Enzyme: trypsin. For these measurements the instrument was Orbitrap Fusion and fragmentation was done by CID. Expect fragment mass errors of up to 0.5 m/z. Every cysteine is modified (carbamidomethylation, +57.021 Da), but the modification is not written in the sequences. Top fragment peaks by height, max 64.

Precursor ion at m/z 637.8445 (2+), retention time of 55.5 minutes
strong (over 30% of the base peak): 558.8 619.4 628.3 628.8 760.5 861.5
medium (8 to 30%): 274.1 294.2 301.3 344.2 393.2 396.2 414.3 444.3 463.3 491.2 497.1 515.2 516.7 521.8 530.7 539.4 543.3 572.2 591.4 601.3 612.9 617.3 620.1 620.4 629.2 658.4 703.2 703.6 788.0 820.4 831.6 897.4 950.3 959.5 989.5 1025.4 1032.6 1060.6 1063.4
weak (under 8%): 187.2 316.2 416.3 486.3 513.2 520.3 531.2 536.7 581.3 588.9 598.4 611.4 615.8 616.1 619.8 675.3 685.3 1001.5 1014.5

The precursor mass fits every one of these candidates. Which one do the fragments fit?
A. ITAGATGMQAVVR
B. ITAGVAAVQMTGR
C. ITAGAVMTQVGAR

The answer is ITAGATGMQAVVR, option A.

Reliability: 0.99
Ion assignments: [(274.1, "y2"), (444.3, "y4"), (760.5, "y7"), (861.5, "y8"), (989.5, "y10"), (1060.6, "y11"), (581.3, "y12²⁺"), (414.3, "b5"), (515.2, "b6"), (831.6, "b9"), (1001.5, "b11"), (486.3, "y10-H2O²⁺"), (396.2, "b5-H2O"), (685.3, "b8-H2O"), (187.2, "a2"), (572.2, "b7 or y5"), (703.2, "b8 or y6"), (628.8, "prec-H2O²⁺")]